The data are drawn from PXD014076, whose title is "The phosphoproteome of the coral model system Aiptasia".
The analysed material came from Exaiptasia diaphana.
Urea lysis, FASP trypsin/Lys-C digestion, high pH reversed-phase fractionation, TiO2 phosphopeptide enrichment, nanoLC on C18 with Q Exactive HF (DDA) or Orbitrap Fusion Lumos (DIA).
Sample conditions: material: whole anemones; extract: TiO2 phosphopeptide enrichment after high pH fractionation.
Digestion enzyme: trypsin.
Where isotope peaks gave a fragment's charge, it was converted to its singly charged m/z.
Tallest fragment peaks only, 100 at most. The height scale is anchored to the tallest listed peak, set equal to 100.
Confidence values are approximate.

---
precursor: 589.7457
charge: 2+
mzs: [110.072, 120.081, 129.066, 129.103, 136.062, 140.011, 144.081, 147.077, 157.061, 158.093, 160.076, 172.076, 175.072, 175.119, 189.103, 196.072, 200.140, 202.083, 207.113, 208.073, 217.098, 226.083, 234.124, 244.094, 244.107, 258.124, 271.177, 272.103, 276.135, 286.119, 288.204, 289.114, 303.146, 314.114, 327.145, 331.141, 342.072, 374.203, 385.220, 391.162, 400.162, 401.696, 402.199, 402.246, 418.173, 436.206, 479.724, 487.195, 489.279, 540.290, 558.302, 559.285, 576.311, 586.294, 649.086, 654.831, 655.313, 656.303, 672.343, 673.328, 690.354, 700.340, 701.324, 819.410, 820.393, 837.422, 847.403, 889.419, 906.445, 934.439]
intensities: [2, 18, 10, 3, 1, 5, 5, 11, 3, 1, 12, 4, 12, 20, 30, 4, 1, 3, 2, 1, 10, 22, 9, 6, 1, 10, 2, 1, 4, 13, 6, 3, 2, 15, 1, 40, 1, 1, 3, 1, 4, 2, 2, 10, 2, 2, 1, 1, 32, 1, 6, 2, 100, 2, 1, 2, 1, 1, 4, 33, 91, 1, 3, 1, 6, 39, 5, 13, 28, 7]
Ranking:
* SSS(+79.97)FNSSNIR: probable
* SS(+79.97)SFNSSNIR: unlikely
Molecular formula: C44H72N15O21P; Calculated mass: 1177.4765 Da; Error: +0.3 ppm; Share of listed intensity explained: 63%; Backbone bonds with an ion: 8 of 9; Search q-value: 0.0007; Measured neutral mass: 1177.477 Da; Order not shown by the fragments: none
Ion assignments for the first candidate:
- 120.08: imm(F)
- 147.08: a2
- 157.06: b2-H2O
- 158.09: y1-NH3
- 175.07: b2
- 175.12: y1
- 202.08: internal NS
- 244.09: b3-H3PO4
- 271.18: y2-NH3
- 288.20: y2
- 289.11: internal NSS
- 342.07: b3
- 385.22: y3-NH3
- 391.16: b4-H3PO4
- 402.20: internal SSNI
- 402.25: y3
- 489.28: y4
- 558.30: y5-H2O
- 559.29: y5-NH3
- 576.31: y5
- 672.34: y6-H2O
- 673.33: y6-NH3
- 690.35: y6
- 819.41: y7-H2O
- 820.39: y7-NH3
- 837.42: y7
- 906.45: y8-H3PO4